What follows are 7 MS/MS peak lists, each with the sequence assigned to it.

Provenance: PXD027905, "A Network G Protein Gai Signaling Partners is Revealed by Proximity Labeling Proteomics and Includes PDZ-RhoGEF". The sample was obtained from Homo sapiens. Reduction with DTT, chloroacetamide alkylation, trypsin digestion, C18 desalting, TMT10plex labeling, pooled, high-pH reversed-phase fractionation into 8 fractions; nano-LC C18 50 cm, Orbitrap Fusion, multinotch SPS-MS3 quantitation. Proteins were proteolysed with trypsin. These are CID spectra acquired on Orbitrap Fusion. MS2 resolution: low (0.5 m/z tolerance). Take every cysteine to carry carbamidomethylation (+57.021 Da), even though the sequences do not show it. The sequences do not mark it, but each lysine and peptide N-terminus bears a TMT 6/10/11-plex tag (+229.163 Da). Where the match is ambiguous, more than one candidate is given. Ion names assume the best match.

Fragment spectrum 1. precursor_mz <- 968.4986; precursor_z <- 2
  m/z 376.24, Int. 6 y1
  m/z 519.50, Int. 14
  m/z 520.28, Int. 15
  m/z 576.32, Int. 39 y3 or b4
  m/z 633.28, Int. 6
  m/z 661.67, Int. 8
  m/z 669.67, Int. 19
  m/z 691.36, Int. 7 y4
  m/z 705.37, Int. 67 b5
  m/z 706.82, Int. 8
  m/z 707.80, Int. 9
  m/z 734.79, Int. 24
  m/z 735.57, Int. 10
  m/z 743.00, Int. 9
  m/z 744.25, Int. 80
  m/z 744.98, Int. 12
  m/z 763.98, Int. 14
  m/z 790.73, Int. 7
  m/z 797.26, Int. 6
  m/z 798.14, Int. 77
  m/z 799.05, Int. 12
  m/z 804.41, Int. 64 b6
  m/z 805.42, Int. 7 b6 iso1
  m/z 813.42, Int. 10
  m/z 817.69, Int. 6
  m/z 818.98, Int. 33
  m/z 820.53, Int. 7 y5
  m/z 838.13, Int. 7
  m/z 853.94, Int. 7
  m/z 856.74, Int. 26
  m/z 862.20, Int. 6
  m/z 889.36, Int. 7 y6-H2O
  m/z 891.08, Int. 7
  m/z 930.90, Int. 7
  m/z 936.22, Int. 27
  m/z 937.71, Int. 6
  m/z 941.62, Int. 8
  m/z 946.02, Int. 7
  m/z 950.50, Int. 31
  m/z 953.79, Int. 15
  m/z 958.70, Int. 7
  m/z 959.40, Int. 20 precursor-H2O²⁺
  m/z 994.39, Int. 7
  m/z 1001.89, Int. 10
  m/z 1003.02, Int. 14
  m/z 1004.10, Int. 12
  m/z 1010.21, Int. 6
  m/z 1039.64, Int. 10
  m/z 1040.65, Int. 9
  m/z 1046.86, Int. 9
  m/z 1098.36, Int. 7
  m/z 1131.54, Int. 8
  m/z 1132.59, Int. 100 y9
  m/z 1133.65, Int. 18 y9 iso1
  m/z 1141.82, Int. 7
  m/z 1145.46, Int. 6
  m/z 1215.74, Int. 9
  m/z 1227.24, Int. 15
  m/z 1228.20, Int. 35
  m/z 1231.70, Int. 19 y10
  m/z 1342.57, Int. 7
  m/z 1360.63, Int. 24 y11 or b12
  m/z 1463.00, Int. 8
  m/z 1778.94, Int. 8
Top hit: SASTEVPGASEDAEK
Confidence in the match: very high, 99%
Mods: only the fixed ones

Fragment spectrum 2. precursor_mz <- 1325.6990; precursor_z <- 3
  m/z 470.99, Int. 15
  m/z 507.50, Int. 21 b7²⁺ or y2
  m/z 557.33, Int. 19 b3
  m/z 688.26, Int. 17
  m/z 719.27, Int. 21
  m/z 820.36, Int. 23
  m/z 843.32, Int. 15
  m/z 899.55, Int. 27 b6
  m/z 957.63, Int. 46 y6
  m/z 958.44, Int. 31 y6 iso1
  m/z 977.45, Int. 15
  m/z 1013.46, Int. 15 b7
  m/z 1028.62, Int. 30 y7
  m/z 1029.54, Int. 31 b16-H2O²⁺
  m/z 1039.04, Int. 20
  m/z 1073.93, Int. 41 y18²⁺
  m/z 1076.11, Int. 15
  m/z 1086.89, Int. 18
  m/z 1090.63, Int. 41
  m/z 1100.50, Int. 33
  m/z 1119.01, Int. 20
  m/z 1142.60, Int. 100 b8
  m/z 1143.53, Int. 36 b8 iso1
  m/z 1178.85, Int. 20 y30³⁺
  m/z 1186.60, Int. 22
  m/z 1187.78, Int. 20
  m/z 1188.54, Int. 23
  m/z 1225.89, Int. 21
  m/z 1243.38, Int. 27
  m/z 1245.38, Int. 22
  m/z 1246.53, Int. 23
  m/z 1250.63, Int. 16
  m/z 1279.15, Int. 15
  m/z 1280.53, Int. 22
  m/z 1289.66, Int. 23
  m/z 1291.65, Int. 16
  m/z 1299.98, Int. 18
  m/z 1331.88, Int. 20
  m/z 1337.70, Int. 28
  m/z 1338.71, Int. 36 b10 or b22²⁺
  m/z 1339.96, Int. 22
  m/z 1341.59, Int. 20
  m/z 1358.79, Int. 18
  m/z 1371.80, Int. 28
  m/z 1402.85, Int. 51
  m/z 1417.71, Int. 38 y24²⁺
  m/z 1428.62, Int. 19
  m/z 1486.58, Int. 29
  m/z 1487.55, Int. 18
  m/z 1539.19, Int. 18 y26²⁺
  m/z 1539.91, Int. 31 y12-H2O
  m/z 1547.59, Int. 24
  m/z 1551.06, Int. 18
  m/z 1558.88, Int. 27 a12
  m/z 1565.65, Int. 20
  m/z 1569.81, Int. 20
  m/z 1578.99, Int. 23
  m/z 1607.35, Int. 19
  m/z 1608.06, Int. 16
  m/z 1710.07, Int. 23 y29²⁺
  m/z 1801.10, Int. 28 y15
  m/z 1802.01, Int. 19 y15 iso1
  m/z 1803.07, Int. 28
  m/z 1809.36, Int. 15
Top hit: VLDINDNEPVFTQDVFVGSVEELSAAHTLVMK
Confidence in the match: very high, 99%
Mods: only the fixed ones

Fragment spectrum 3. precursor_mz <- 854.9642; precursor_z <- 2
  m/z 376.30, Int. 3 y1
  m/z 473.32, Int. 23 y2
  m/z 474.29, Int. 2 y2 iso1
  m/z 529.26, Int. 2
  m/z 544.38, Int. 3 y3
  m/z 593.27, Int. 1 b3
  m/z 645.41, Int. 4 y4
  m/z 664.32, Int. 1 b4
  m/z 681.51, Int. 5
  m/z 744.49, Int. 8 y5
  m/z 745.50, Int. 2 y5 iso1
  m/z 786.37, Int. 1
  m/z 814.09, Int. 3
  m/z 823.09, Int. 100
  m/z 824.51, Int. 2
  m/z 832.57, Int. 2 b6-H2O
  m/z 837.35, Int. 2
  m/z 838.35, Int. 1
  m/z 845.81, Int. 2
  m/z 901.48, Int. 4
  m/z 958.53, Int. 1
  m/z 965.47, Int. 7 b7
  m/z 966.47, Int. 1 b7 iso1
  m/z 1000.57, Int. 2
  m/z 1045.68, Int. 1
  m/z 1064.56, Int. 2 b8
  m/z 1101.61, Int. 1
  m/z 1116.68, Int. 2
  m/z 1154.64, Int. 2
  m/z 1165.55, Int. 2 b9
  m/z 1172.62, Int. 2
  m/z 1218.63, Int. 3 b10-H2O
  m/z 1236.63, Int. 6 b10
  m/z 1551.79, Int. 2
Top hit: SM(+15.99)EASVDVTAPK
Confidence in the match: very high, 99%
Mods: oxidation on M2

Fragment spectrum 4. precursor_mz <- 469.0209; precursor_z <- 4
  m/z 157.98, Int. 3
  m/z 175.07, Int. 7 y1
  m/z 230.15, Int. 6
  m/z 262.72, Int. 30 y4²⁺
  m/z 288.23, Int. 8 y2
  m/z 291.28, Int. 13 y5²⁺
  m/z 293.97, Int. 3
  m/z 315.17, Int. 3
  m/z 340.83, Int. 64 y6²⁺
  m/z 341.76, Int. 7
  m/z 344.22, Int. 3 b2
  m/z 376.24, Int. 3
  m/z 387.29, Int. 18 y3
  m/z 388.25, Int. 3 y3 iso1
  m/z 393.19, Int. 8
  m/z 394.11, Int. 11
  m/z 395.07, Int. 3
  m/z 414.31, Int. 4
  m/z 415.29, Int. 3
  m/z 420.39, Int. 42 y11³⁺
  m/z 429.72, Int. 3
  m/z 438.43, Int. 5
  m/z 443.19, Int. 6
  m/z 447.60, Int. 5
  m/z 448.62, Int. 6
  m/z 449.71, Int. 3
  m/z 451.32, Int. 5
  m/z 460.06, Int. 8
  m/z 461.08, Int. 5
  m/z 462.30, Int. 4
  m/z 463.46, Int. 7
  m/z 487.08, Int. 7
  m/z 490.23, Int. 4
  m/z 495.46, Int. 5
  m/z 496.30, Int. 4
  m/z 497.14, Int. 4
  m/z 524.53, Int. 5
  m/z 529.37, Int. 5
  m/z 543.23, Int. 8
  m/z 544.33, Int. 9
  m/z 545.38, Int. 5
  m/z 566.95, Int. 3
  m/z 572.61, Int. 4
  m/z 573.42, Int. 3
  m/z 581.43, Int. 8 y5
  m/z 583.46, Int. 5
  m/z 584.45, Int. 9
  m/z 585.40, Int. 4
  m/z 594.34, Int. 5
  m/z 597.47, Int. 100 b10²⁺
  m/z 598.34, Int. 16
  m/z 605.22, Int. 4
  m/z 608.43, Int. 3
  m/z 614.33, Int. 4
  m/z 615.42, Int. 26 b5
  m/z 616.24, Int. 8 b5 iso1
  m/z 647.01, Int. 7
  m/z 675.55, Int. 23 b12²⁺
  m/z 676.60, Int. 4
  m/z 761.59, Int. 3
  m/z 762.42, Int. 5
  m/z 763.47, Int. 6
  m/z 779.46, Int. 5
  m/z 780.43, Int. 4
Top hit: GGAAELRPPDVGHVLR
Confidence in the match: very high, 99%
Mods: only the fixed ones

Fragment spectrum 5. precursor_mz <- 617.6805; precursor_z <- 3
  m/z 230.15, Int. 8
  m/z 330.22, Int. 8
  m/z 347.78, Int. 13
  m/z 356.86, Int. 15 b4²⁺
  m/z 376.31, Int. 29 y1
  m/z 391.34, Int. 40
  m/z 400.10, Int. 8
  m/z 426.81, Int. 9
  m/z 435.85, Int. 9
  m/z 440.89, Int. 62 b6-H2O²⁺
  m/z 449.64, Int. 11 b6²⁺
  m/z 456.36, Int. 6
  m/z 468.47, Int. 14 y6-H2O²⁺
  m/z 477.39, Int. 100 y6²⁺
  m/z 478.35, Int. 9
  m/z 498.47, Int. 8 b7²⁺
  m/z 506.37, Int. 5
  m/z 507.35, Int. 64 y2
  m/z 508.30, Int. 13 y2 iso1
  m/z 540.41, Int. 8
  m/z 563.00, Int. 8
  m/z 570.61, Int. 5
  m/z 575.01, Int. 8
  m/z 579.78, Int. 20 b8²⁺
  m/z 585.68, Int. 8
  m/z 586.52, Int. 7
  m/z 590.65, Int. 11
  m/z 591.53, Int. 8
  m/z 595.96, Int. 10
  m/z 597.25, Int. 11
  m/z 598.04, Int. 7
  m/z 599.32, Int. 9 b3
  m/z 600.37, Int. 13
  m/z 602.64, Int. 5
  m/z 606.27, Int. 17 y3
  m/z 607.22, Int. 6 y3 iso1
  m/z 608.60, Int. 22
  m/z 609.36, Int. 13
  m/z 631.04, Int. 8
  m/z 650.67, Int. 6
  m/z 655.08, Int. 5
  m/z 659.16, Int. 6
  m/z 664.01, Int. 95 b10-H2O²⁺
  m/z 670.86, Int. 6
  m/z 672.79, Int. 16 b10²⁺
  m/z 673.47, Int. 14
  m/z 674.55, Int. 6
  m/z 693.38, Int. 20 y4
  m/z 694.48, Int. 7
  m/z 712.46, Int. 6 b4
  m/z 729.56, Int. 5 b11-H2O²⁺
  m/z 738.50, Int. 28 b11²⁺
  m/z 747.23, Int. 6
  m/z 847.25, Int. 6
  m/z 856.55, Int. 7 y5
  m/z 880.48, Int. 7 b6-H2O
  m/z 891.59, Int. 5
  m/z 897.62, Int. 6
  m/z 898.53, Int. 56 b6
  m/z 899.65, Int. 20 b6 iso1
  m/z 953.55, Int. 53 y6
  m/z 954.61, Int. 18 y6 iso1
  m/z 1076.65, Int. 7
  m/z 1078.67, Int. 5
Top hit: MHTISVPYSVMK
Confidence in the match: very high, 99%
Mods: only the fixed ones

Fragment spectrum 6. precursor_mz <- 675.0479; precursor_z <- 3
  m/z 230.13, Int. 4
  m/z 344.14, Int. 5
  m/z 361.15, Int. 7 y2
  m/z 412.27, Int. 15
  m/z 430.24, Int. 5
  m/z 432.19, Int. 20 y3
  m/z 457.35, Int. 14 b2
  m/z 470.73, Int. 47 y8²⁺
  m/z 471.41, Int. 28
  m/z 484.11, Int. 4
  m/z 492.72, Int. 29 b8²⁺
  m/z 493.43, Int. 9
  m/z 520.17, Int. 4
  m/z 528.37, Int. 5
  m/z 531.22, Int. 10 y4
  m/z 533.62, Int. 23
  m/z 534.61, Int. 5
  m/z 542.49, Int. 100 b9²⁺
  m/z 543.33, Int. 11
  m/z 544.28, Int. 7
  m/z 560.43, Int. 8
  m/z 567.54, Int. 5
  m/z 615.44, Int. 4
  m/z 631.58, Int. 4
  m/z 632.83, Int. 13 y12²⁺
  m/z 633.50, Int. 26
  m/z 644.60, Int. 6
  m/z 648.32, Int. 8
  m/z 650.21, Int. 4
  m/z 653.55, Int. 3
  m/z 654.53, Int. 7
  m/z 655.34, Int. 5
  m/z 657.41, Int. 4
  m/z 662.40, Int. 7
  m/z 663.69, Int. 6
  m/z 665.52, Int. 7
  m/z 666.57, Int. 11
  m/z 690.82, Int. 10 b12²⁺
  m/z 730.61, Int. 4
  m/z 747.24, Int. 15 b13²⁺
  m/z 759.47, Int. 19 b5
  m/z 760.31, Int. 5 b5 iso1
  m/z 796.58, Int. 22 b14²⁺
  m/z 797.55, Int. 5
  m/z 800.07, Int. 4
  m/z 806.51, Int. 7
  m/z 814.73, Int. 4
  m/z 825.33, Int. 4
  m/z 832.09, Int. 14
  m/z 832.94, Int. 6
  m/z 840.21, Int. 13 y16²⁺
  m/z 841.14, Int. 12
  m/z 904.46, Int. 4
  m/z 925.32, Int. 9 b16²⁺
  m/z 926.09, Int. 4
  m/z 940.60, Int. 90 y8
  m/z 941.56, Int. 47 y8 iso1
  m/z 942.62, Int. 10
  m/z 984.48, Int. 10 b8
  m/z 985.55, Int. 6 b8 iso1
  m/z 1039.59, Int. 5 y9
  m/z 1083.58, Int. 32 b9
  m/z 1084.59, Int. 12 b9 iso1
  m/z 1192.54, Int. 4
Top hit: NLSQSPGAVPQALVAWR
Confidence in the match: very high, 99%
Mods: only the fixed ones

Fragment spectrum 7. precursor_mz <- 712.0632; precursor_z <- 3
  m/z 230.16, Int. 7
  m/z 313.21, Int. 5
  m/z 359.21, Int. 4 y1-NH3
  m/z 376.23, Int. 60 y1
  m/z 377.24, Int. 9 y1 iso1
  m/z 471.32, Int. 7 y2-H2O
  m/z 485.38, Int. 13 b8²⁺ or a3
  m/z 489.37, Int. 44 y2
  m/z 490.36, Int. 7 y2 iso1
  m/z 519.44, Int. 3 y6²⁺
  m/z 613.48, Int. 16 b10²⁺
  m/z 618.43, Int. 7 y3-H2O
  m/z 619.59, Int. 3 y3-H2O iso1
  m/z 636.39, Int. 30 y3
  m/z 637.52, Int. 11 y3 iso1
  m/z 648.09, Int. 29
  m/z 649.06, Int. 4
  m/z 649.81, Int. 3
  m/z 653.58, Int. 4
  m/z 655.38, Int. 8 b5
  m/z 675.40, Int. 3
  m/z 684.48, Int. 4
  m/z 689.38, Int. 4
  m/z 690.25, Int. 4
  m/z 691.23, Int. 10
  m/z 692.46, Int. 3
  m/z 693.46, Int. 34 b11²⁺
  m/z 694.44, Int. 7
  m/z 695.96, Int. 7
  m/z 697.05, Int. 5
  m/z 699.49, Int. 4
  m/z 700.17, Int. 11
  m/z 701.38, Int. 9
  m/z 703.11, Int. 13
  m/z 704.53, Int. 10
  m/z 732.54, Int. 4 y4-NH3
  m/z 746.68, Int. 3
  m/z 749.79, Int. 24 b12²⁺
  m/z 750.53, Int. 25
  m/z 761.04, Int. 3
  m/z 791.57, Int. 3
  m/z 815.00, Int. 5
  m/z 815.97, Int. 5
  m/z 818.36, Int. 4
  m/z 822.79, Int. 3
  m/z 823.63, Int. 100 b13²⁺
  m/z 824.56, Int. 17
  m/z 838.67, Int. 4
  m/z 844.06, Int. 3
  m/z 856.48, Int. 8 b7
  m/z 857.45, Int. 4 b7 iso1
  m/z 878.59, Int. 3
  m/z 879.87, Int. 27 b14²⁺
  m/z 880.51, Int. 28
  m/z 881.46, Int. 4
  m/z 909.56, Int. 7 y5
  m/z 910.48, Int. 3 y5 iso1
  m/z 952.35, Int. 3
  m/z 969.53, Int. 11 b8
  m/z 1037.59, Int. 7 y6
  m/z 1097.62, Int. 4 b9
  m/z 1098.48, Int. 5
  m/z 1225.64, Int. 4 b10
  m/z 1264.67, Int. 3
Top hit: GPEAASNIQQCLFLK
Confidence in the match: very high, 99%
Mods: only the fixed ones